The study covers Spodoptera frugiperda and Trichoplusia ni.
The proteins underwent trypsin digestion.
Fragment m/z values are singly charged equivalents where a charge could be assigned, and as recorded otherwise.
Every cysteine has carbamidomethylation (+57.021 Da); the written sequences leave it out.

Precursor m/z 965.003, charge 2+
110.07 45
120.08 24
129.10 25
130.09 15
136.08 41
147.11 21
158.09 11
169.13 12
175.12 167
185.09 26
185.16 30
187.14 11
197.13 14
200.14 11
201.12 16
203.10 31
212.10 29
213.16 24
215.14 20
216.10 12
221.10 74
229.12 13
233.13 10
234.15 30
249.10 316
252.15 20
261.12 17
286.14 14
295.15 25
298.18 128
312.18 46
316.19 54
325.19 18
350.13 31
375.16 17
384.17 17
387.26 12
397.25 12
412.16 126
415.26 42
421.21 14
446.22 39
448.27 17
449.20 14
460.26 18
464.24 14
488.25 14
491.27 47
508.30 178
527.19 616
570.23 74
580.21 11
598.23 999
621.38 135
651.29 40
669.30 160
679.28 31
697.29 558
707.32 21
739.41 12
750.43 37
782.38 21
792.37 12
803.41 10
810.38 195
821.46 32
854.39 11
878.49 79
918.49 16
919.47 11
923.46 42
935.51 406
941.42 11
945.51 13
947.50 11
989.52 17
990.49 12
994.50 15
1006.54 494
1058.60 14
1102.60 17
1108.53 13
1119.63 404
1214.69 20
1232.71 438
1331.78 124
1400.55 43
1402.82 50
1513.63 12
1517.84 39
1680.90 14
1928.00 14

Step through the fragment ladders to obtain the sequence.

The neutral mass is 1927.991 Da for the 2+ precursor at m/z 965.003.

We read the y series from the C-terminus, starting from water plus a proton (19.018):
y1 175.12: +156.10 = R
y2 312.18: +137.06 = H
y4 508.30: +196.12 = possibly P + V
y5 621.38: +113.08 = L/I
y6 750.43: +129.05 = E
y7 821.46: +71.03 = A
y8 878.49: +57.03 = G
y9 935.51: +57.02 = G
y10 1006.54: +71.03 = A
y11 1119.63: +113.09 = L/I
y12 1232.71: +113.08 = L/I
y13 1331.78: +99.07 = V
y14 1402.82: +71.04 = A
y15 1517.84: +115.02 = D
y16 1680.90: +163.06 = Y
Delta mass, final y ion to intact peptide (MH+): 248.10 = possibly F + T, or M(+15.99) + T

b series | from N-terminus | start H+ (1.007):
b2 249.10: +248.09 = possibly M(+15.99) + T
b3 412.16: +163.06 = Y
b4 527.19: +115.03 = D
b5 598.23: +71.04 = A
b6 697.29: +99.06 = V
b7 810.38: +113.09 = L/I
b8 923.46: +113.08 = L/I
b9 994.50: +71.04 = A

From these steps alone: [248.09]YDAVLLAGGAEL[196.12]HR. L stands for leucine or isoleucine, which have the same mass.

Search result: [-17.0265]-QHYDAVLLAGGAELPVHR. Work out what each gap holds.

248.09: [-17.0265]-QH, 248.091 by calculation
196.12: PV, 196.121 by calculation
Its calculated mass is 1927.990 Da, and the precursor gives 1927.991.

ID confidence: 99%
Peak assignments: H immonium = 110.07, Y immonium = 136.08, y1-NH3 = 158.09, internal PV-CO = 169.13, y1 = 175.12, internal VL-CO = 185.16, internal PV = 197.13, internal VL = 213.16, a2 = 221.10, b2 = 249.10, internal DAV = 286.14, y2-NH3 = 295.15, y2 = 312.18, internal YDA = 350.13, a3 = 384.17, b3 = 412.16, internal YDAV = 449.20, y4-NH3 = 491.27, y4 = 508.30, b4 = 527.19, a5 = 570.23, b5-H2O = 580.21, b5 = 598.23, y5 = 621.38, a6 = 669.30, b6-H2O = 679.28, b6 = 697.29, y6 = 750.43, a7 = 782.38, b7-H2O = 792.37, b7 = 810.38, y7 = 821.46, y8 = 878.49, b8 = 923.46, y9 = 935.51, y10-NH3 = 989.52, b9 = 994.50, y10 = 1006.54, y11-NH3 = 1102.60, y11 = 1119.63, y12-H2O = 1214.69, y12 = 1232.71, y13 = 1331.78, y14 = 1402.82, y15 = 1517.84, y16 = 1680.90